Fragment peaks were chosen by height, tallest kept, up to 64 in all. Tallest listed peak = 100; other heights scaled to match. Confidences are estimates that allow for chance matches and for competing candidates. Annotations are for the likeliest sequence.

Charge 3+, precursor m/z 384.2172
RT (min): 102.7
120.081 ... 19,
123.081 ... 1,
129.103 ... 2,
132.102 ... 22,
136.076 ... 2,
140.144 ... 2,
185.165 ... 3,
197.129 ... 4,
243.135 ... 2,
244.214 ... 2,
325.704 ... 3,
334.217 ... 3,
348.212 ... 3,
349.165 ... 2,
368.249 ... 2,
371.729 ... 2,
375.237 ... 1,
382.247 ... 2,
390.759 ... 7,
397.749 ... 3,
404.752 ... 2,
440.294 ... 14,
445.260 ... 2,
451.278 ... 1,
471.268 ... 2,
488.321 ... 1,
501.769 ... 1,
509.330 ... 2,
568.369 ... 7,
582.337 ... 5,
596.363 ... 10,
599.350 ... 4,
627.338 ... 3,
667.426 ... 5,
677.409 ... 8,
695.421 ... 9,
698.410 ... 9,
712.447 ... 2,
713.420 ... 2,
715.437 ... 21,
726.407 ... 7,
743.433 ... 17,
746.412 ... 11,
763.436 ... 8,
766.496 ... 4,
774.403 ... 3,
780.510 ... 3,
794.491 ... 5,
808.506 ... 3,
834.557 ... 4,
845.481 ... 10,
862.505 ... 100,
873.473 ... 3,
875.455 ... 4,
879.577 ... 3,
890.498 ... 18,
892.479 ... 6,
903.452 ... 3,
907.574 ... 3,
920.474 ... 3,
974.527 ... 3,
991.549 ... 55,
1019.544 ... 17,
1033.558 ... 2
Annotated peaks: y1+ 132.102; b2+ 197.129; b4+ 509.330; b5+ 596.363; b6+ 743.433; b7+ 890.498; b8+ 1019.544; y2-H2O+ 243.135; y8-H2O+ 1033.558; b6-NH3+ 726.407; b7-NH3+ 873.473; a5+ 568.369; a6+ 715.437; a7+ 862.505; a8+ 991.549; imm(F) 120.081
Sequence: VPRRSFFEL (high)
Elemental formula: C54H83N15O13; Theoretical neutral mass: 1149.6295 Da; Mass error: +0.3 ppm; Backbone bonds with an ion: 6 of 8; Species: Homo sapiens; Observed mass: 1149.630 Da

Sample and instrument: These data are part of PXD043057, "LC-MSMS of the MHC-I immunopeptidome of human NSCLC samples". Material from Homo sapiens was analysed. Sample details: material: lung tumor tissue; clinical group: non-small cell lung carcinoma; extract: MHC class I immunoprecipitation (W6/32), eluted peptides. Protease: none. The instrument was orbitrap.